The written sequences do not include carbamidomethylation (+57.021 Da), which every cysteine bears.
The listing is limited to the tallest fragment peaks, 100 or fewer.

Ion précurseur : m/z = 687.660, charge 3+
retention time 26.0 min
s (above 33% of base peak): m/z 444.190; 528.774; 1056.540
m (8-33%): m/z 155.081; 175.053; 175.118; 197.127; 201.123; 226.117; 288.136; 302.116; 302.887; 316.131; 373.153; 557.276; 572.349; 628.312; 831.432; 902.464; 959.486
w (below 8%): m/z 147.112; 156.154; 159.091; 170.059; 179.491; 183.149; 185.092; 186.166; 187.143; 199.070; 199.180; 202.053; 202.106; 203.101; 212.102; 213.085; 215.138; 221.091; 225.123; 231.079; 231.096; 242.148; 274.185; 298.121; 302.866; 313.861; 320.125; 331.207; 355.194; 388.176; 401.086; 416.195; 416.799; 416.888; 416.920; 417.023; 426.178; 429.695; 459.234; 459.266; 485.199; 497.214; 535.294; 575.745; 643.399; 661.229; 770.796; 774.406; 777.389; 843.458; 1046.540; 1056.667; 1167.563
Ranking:
1. [+42.0106]-CIGAIAM[+15.9949]TEPGAGSDLQGVR	highly likely, 90%
PTMs: acetylation on the N-terminus and oxidation on M7; Chemical formula: C84H141N25O31S2; Calculated mass: 2059.9667 Da; Bond coverage: 15 of 19; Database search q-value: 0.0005; From protein: Long-chain specific acyl-CoA dehydrogenase, mitochondrial (Acadl, P51174); Taxon: Mus musculus; Precursor neutral mass: 2059.958 Da; Residues whose order the peaks leave open: C1-I2, M7-E9, S14-D15
Fragment matches: 155.081 (internal PG); 175.053 (a1); 175.118 (y1); 203.101 (internal TE-CO); 213.085 (internal TE-H2O); 226.117 (internal PGA); 231.096 (internal TE); 242.148 (internal LQ); 274.185 (y2); 288.136 (a2); 298.121 (b2-H2O); 302.116 (internal AM[+15.9949]T-H2O); 316.131 (b2); 320.125 (internal AM[+15.9949]T); 331.207 (y3); 373.153 (b3); 416.195 (a4); 426.178 (b4-H2O); 444.190 (b4); 459.266 (y4); 485.199 (internal PGAGSD); 528.774 (y11(2+)); 557.276 (b5); 572.349 (y5); 628.312 (b6); 774.406 (y7); 831.432 (y8); 902.464 (y9); 959.486 (y10); 1056.540 (y11); 1167.563 (y12-H2O)

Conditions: organism=Mus musculus. Conditions of this sample: genotype: wild type; treatment: anti-MCCA antibody pull-down. The proteins were cleaved with trypsin. Spectra from Q Exactive, fragmentation method HCD.